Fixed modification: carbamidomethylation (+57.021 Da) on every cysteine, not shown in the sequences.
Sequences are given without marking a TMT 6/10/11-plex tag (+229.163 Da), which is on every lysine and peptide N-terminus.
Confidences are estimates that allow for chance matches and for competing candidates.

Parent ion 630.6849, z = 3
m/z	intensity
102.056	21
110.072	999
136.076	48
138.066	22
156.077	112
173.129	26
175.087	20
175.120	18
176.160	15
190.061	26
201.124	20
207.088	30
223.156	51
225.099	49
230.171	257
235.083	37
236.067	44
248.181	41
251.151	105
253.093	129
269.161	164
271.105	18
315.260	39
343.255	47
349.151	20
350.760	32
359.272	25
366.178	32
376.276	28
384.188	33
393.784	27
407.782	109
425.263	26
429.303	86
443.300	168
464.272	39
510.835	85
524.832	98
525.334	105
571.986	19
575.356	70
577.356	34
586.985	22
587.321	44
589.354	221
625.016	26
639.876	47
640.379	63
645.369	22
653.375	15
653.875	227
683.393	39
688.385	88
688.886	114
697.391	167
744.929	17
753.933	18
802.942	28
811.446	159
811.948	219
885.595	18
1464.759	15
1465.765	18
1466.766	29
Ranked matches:
1. IKNAYEESLDHL [99%]
Modifications: only the fixed ones; Calculated mass: 1889.0300 Da; Precursor mass error: +1.5 ppm; Explained intensity: 75%; Bonds covered: 10 of 11; From protein: Myosin-1 (Myh1, Q5SX40); Location: 1491-1502; Taxon: Mus musculus; Neutral mass: 1889.033 Da; Termini: one end was not made by the enzyme; Residues the ladder does not order: H11-L12
Ion assignments: 102.056: imm E; 110.072: imm H; 136.076: imm Y; 173.129: internal SL-CO; 201.124: internal SL; 225.099: internal DH-CO; 230.171: whole tag; 251.151: y2-H2O+; 253.093: internal DH; 269.161: y2+; 315.260: a1+; 343.255: b1+; 349.151: internal NAY; 350.760: b2++; 366.178: y3-H2O+; 384.188: y3+; 407.782: b3++; 443.300: b4++; 524.832: b5++; 525.334: b5++ 13C; 589.354: b6++; 653.875: b7++; 688.385: b8-H2O++; 688.886: b8-H2O++ 13C; 697.391: b8++; 744.929: b9-H2O++; 753.933: b9++; 811.446: b10++; 811.948: b10++ 13C; 885.595: b4+

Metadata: Sample from Mus musculus. Recorded for this sample: strain: C57BL/6 background; material: tibialis anterior muscle; health: mixed: healthy and Duchenne muscular dystrophy models; time: 16 weeks of age; multiplexed genotypes: wild type, mdx, mdx52 (3 mice each); fraction: IEF fraction 63. Proteins were cut into peptides with trypsin. Fragmentation by HCD; spectra measured on Q Exactive.